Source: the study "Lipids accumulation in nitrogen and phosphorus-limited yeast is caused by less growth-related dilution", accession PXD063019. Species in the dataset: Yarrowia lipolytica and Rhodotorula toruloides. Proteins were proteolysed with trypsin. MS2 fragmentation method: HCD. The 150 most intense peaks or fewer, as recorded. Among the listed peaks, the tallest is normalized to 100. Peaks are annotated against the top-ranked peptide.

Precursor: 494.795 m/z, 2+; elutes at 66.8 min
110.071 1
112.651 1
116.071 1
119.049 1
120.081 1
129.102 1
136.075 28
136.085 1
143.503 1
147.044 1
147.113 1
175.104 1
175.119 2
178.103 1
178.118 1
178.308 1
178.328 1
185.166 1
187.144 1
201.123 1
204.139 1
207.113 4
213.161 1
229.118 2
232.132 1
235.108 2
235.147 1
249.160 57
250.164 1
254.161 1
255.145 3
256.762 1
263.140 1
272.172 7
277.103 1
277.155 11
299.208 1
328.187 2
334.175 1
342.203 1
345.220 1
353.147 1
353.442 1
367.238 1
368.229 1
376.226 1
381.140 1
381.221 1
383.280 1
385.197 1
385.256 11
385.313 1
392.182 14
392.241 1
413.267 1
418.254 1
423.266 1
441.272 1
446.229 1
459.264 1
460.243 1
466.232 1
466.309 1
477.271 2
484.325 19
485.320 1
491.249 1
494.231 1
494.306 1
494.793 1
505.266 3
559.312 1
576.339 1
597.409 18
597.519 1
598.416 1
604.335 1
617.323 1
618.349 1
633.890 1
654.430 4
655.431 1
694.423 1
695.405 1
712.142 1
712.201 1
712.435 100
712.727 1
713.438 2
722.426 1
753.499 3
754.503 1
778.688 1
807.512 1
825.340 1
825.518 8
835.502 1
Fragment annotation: 175.119 [y1], 272.172 [y2], 385.256 [y3], 484.325 [y4], 597.409 [y5], 299.208 [y5²⁺], 712.435 [y6], 825.518 [y7], 413.267 [y7²⁺], 277.155 [b2], 392.182 [b3], 505.266 [b4], 604.335 [b5], 254.161 [y2-H2O], 255.145 [y2-NH3], 368.229 [y3-NH3], 694.423 [y6-H2O], 695.405 [y6-NH3], 807.512 [y7-H2O], 249.160 [a2], 477.271 [a4], 576.339 [a5], 494.793 [prec²⁺], 185.166 [internal LV-CO], 201.123 [internal ID-CO], 213.161 [internal LV], 229.118 [internal ID], 328.187 [internal DLV], 342.203 [internal IDL], 441.272 [internal IDLV], 136.075 [imm(Y)], 250.164 [a2 13C], 598.416 [y5 13C], 713.438 [y6 13C]
Peptide: YIDLVIPR - high, 99%
Intensity explained: 90%
Bonds covered: 7 of 7
Observed mass: 987.575 Da
Order not shown by the fragments: none